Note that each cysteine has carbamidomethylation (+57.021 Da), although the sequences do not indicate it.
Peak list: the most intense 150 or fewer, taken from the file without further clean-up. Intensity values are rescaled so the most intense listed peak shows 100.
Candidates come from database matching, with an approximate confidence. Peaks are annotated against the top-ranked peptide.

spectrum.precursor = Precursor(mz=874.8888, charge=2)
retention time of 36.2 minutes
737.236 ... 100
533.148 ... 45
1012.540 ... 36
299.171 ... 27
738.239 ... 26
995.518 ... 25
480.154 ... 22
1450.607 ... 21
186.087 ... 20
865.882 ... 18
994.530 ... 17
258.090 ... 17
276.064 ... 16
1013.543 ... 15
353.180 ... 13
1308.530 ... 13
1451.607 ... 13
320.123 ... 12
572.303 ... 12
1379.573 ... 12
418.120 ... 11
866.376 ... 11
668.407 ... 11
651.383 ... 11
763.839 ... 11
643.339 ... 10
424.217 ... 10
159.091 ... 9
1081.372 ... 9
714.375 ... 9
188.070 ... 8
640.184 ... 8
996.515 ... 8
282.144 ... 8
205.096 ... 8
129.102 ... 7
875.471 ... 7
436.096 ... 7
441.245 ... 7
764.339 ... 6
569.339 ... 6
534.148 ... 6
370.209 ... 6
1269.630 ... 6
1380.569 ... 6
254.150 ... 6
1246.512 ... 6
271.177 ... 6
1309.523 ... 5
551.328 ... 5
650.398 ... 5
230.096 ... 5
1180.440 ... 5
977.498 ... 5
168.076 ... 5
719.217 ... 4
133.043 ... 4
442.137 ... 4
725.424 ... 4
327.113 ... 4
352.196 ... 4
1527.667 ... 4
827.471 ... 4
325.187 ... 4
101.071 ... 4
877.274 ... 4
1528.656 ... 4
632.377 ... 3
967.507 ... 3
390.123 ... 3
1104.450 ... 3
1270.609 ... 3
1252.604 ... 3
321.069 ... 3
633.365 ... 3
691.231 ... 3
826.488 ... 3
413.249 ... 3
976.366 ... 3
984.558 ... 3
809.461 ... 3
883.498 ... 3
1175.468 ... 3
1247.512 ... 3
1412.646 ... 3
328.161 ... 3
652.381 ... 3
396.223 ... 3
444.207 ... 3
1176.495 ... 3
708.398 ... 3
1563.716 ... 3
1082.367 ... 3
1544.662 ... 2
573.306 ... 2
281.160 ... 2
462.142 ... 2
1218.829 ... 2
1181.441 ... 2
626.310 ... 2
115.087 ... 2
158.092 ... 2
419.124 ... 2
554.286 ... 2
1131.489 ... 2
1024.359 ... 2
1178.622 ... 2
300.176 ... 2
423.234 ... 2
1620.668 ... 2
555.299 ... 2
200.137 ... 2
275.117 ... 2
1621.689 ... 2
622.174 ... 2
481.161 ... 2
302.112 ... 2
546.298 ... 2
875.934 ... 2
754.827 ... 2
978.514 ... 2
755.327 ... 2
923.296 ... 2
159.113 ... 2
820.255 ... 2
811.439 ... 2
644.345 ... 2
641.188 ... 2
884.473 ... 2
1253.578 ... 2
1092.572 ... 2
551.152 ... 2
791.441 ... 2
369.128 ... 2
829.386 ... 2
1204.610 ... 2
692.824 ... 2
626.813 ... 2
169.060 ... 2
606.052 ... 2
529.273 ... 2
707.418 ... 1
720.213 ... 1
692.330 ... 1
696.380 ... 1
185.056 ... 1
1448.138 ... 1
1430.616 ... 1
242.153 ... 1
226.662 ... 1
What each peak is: 205.10: y1 +W, 320.12: y2 +D, 480.15: y3 +C, 640.18: y4 +C, 737.24: y5 +P, 923.30: y7 +GE, 1024.36: y8 +T, 1081.37: y9 +G, 1180.44: y10 +V, 1308.53: y11 +K, 1379.57: y12 +A, 1450.61: y13 +A, 186.09: b2 +QG, 299.17: b3 +I, 370.21: b4 +A, 441.25: b5 +A, 569.34: b6 +K, 668.41: b7 +V, 725.42: b8 +G, 883.50: b10 +TG, 1012.54: b11 +E, 555.30: b12++ +P, 1269.63: b13 +C, 302.11: y2-H2O, 462.14: y3-H2O, 622.17: y4-H2O, 168.08: b2-H2O, 169.06: b2-NH3, 281.16: b3-H2O, 282.14: b3-NH3, 352.20: b4-H2O, 353.18: b4-NH3, 423.23: b5-H2O, 424.22: b5-NH3, 551.33: b6-H2O, 650.40: b7-H2O, 651.38: b7-NH3, 707.42: b8-H2O, 708.40: b8-NH3, 994.53: b11-H2O, 995.52: b11-NH3, 1092.57: b12-NH3, 546.30: b12-H2O++, 1252.60: b13-NH3, 626.31: b13-H2O++, 1527.67: b15-NH3, 763.84: b15-H2O++, 101.07: a1, 158.09: a2, 271.18: a3, 413.25: a5, 865.88: precursor-H2O++, 200.14: internal-AK, 230.10: internal-PC-CO, 258.09: internal-PC, 276.06: internal-CD, 321.07: internal-CC, 418.12: internal-PCC, 436.10: internal-CCD, 533.15: internal-PCCD, 133.04: imm C(cam), 159.09: imm W, 300.18: b3 M+1, 419.12: internal-PCC M+1, 481.16: y3 M+1, 534.15: internal-PCCD M+1, 626.81: b13-H2O++ M+1, 641.19: y4 M+1, 652.38: b7-NH3 M+1, 738.24: y5 M+1, 764.34: b15-H2O++ M+1, 866.38: precursor-H2O++ M+1, 996.52: b11-NH3 M+1, 1013.54: b11 M+1, 1082.37: y9 M+1, 1181.44: y10 M+1, 1309.52: y11 M+1, 1380.57: y12 M+1, 1451.61: y13 M+1
Best hit: QGIAAKVGTGEPCCDW [0.99]
PTMs: only the fixed ones
Chemical formula: C73H113N21O25S2
Matched intensity: 78%
Protein: 6-phosphogluconate dehydrogenase, decarboxylating (PGD, P52209)
Residues: 158-173
Precursor neutral mass: 1747.763 Da
Order not shown by the fragments: Q1-G2

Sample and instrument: Sampled organism(s): Homo sapiens. How were the ions fragmented? By HCD.